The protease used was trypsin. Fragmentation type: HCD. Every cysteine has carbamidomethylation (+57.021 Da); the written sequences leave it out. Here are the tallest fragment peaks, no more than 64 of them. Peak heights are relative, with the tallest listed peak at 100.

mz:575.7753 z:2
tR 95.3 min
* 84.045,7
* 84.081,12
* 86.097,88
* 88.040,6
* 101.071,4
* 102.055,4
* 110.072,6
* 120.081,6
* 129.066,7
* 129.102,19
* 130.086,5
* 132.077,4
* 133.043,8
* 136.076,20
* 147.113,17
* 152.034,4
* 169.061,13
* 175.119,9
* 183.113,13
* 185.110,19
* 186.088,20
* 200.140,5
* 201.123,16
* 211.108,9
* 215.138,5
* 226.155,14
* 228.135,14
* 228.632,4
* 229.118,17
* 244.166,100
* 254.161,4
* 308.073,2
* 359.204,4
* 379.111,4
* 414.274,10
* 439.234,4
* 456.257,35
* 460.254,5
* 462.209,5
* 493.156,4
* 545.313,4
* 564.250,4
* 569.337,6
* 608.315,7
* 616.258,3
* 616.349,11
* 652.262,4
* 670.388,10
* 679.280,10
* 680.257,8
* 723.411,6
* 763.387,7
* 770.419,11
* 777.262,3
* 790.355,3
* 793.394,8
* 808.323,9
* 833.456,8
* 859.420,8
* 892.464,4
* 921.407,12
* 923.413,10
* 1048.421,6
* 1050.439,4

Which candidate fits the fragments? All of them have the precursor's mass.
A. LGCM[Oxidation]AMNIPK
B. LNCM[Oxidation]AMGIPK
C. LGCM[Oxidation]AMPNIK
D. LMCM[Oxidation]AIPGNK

(B)

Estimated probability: 0.99
Peaks accounted for:
84.081  imm. K-NH3
86.097  imm. L/I
129.102  y1-H2O+
130.086  y1-NH3+
133.043  imm. C(cam)
147.113  y1+
200.140  a2+
211.108  b2-NH3+
226.155  y2-H2O+
228.135  b2+
244.166  y2+
308.073  internal-CM[Oxidation]
379.111  internal-CM[Oxidation]A
414.274  y4+
462.209  y8++
493.156  internal-NCM[Oxidation]A
545.313  y5+
616.349  y6+
763.387  y7+
859.420  y8-CH4SO+
923.413  y8+
Further peaks fit a co-eluting peptide: GQPREPQVYTLPPSR, charge 3, m/z 575.64; its peaks: y1+ 175.119, b2+ 186.088, y3+ 359.204, y4+ 456.257, y6+ 670.388, b7+ 793.394, y7+ 833.456, b8+ 892.464